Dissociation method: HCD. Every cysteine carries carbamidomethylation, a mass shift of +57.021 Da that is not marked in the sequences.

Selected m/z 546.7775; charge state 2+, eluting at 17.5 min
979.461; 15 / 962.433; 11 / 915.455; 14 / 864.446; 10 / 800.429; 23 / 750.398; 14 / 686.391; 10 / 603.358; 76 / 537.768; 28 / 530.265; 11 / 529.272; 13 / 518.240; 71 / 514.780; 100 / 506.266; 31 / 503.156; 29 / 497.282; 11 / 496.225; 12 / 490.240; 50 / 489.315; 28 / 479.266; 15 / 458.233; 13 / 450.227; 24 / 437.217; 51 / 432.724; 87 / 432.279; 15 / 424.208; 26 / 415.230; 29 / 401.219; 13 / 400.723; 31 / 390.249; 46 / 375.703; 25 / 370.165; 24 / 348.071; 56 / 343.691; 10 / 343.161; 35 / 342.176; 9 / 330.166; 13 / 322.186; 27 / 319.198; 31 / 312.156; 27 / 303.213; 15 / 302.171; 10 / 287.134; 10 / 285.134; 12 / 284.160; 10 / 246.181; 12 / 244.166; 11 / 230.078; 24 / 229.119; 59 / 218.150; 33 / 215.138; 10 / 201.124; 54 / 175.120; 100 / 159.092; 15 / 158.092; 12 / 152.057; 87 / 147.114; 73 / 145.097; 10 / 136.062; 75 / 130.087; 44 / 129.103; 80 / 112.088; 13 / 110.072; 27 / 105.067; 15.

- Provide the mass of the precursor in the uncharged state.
  In daltons, 1091.540, from (m/z − 1.00728) × 2.

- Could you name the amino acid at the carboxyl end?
  It is lysine (K).

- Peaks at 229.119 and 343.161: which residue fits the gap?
  Observed 114.042, residue mass 114.043, matched to asparagine (N).

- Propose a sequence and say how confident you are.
  LDNM(+15.99)NVSRK
Estimated confidence: 99%

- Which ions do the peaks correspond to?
  147.114 (y1) | 303.213 (y2) | 390.249 (y3) | 489.315 (y4) | 603.358 (y5) | 750.398 (y6) | 375.703 (y6^2) | 864.446 (y7) | 432.724 (y7^2) | 979.461 (y8) | 490.240 (y8^2) | 229.119 (b2) | 343.161 (b3) | 129.103 (y1-18) | 130.087 (y1-17) | 400.723 (y7-64^2) | 424.208 (y7-17^2) | 962.433 (y8-17) | 201.124 (a2) | 514.780 (precursor-64^2) | 537.768 (precursor-18^2) | 112.088 (imm. R-17)

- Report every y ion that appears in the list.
  y1, y2, y3, y4, y5, y6, y7 and y8.

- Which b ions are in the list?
  b2 and b3.

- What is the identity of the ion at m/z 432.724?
  That's y7^2 at m/z 432.724, in other words the last 7 residues (NMNVSRK), charge 2+.